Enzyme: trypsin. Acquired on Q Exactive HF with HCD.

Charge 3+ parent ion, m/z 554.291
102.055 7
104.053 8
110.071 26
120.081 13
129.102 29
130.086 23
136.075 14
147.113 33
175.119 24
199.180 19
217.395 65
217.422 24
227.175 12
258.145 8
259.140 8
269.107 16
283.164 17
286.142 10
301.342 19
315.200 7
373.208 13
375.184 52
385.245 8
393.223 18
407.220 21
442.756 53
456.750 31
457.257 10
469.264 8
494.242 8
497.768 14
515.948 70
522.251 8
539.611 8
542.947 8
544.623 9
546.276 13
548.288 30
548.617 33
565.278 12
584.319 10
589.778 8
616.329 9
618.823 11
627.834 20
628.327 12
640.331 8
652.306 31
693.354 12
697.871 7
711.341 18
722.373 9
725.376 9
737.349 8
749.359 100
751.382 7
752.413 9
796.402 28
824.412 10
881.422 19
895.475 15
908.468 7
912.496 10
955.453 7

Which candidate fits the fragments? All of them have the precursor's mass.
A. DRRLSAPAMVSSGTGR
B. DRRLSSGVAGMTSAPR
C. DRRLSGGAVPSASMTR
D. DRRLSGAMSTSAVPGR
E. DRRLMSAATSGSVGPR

Answer: C, DRRLSGGAVPSASMTR. Per candidate, the matched b and y ions number 1 for A, 1 for B, 12 for C, 1 for D and 1 for E.

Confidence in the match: 0.99
Fragment annotation: y1 = 175.119 | y4 = 494.242 | y5 = 565.278 | y6 = 652.306 | y7 = 749.359 | y7++ = 375.184 | y15+++ = 515.948 | b8++ = 407.220 | b9 = 912.496 | b9++ = 456.750 | b12++ = 584.319 | b13++ = 627.834 | b14++ = 693.354 | y2-NH3 = 259.140 | b7-NH3 = 725.376 | b8-NH3 = 796.402 | b9-NH3 = 895.475 | b13-H2O++ = 618.823 | precursor-H2O+++ = 548.288 | precursor-NH3+++ = 548.617 | int. LSG = 258.145 | M immonium = 104.053